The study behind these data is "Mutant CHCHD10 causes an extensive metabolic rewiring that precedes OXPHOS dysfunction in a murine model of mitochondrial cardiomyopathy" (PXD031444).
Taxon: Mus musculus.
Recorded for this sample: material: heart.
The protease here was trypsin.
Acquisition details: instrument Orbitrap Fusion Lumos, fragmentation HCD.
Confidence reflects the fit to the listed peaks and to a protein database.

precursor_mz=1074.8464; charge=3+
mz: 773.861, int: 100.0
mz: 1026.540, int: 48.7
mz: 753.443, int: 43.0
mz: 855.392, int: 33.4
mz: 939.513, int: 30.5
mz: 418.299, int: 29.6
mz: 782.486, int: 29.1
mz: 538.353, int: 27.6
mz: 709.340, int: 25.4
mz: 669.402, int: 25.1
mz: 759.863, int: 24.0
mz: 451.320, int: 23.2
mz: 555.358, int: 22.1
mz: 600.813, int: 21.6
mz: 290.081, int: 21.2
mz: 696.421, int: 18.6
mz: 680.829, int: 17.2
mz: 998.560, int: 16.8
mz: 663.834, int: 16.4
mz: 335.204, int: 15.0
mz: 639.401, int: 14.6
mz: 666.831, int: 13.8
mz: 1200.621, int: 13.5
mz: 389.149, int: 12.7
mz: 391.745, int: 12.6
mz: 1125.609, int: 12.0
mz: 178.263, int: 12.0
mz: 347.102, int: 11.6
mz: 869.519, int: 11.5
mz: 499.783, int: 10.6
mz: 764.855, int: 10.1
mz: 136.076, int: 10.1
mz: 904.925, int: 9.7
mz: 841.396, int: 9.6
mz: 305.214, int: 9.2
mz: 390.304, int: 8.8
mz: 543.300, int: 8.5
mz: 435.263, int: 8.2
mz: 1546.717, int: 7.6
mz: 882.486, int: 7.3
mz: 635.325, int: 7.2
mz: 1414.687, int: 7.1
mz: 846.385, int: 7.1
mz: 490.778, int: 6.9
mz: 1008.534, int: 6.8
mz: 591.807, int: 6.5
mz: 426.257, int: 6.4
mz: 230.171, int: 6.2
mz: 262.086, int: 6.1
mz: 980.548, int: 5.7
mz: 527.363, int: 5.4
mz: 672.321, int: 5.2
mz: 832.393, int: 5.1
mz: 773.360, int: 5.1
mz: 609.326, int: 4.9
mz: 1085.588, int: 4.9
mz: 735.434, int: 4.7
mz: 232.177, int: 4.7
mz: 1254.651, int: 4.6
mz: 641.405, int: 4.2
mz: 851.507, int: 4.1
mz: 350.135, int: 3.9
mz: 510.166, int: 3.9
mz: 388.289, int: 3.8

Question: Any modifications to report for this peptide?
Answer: Yes. Modification list: a TMTpro tag on the N-terminus, carbamidomethylation on C9, carbamidomethylation on C14 and a TMTpro tag on K24.

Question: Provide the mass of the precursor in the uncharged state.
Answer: The expression (m/z − 1.00728) × 3 evaluates to 3221.517 Da.

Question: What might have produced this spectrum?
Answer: [TMTpro]-IHNLSESDC[Carbamidomethyl]GEYVC[Carbamidomethyl]EVSGEGGTSK[TMTpro] (0.99)

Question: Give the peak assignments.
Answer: imm(Y) at 136.076; int(C[Carbamidomethyl]E-CO) at 262.086; int(C[Carbamidomethyl]E) at 290.081; cleaved tag at 305.214; b3^2+ at 335.204; int(C[Carbamidomethyl]GE) at 347.102; int(GEY) at 350.135; int(VC[Carbamidomethyl]E) at 389.149; a1 at 390.304; b4^2+ at 391.745; b1 at 418.299; b5-H2O^2+ at 426.257; b5^2+ at 435.263; y1 at 451.320; b6-H2O^2+ at 490.778; b6^2+ at 499.783; int(C[Carbamidomethyl]GEY) at 510.166; a2 at 527.363; y2 at 538.353; b7^2+ at 543.300; b2 at 555.358; b8-H2O^2+ at 591.807; b8^2+ at 600.813; y3 at 639.401; a3 at 641.405; b3 at 669.402; b9-NH3^2+ at 672.321; b9^2+ at 680.829; y4 at 696.421; b10^2+ at 709.340; y5-H2O at 735.434; y5 at 753.443; b11-H2O^2+ at 764.855; b11^2+ at 773.861; b4 at 782.486; b12-H2O^2+ at 846.385; b5-H2O at 851.507; b12^2+ at 855.392; b5 at 869.519; y6 at 882.486; b13^2+ at 904.925; y7 at 939.513; b6-H2O at 980.548; b6 at 998.560; y8-H2O at 1008.534; y8 at 1026.540; b7 at 1085.588; y9 at 1125.609; b8 at 1200.621; y10 at 1254.651; y11 at 1414.687; b11 at 1546.717

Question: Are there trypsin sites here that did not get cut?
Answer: None.

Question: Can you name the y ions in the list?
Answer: y1, y2, y3, y4, y5, y6, y7, y8, y9, y10 and y11.

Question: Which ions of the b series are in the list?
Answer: b1, b2, b3, b4, b5, b6, b7, b8, b9, b10, b11, b12 and b13.